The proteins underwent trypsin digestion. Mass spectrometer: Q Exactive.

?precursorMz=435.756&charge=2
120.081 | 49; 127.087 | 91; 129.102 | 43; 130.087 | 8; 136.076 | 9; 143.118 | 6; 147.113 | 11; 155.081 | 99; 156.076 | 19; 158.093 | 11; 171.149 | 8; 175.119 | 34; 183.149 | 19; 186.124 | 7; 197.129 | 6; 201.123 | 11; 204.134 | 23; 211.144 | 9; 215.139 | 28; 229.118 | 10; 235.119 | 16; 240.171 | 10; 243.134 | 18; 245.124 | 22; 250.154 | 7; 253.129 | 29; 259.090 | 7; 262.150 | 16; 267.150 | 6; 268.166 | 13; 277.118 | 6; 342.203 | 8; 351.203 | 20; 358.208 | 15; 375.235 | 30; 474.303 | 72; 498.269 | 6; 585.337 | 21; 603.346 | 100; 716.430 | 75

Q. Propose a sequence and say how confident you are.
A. GPLEVLSR (confidence 99%)

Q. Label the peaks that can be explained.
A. a2+ at 127.087, b2+ at 155.081, y1-NH3+ at 158.093, y1+ at 175.119, int PL-CO at 183.149, int LS at 201.123, int PL at 211.144, int LE-CO at 215.139, int EV at 229.118, a3+ at 240.171, int LE at 243.134, y2-NH3+ at 245.124, b3-H2O+ at 250.154, y2+ at 262.150, b3+ at 268.166, int LEV at 342.203, y3-NH3+ at 358.208, y3+ at 375.235, y4+ at 474.303, y5-H2O+ at 585.337, y5+ at 603.346, y6+ at 716.430

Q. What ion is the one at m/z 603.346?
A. The ion at m/z 603.346 is y5+, corresponding to the last 5 residues (EVLSR), charge 1+.